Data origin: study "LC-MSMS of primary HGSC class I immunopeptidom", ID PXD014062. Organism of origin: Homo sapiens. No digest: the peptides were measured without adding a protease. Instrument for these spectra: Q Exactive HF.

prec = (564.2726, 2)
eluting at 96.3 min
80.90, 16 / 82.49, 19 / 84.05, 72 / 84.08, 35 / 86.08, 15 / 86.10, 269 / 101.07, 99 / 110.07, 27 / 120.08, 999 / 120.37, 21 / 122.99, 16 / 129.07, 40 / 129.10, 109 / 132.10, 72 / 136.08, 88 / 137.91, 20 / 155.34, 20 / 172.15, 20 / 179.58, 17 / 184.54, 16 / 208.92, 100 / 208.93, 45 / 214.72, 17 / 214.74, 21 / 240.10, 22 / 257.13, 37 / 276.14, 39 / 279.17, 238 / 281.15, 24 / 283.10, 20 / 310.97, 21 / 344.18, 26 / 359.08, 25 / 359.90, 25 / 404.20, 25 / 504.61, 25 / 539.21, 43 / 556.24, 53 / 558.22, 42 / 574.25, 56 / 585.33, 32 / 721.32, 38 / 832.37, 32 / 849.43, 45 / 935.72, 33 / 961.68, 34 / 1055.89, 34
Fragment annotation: 132.10 y1+ +L, 279.17 y2+ +F, 257.13 b2+ +QQ, 574.25 b5+ +SET, 721.32 b6+ +F, 240.10 b2-NH3+, 556.24 b5-H2O+, 101.07 a1+, 276.14 internal FQ, 84.05 immonium E-H2O, 86.10 immonium L/I, 120.08 immonium F
Possible identities:
1. QQSETFQFL [0.99]
Molecular formula: C51H74N12O17 | Calculated mass: 1126.5295 Da | Precursor error: +1.0 ppm | Share of listed intensity explained: 63% | Bond coverage: 5 of 8 | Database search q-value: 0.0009 | Organism: Homo sapiens